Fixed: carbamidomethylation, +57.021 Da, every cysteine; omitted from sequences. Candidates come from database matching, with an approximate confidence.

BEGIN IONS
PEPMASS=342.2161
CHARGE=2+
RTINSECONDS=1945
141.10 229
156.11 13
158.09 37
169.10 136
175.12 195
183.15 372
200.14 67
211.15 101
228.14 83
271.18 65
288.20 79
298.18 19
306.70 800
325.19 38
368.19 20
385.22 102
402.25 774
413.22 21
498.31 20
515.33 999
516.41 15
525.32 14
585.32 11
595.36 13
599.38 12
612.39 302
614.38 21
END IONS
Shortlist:
1) APINLR (prob. 0.50)
2) APLNIR (prob. 0.50)
I/L variants: identical fragment masses.
Measured neutral mass: 682.418 Da
Fragment matches for the leading candidate: 175.12: y1, 288.20: y2, 402.25: y3, 515.33: y4, 612.39: y5, 306.70: y5++, 169.10: b2, 158.09: y1-NH3, 271.18: y2-NH3, 385.22: y3-NH3, 498.31: y4-NH3, 595.36: y5-NH3, 298.18: y5-NH3++, 141.10: a2, 183.15: int PI-CO, 200.14: int IN-CO, 211.15: int PI, 228.14: int IN, 325.19: int PIN

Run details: Biological source: Homo sapiens. The protease here was trypsin. Acquired with HCD fragmentation.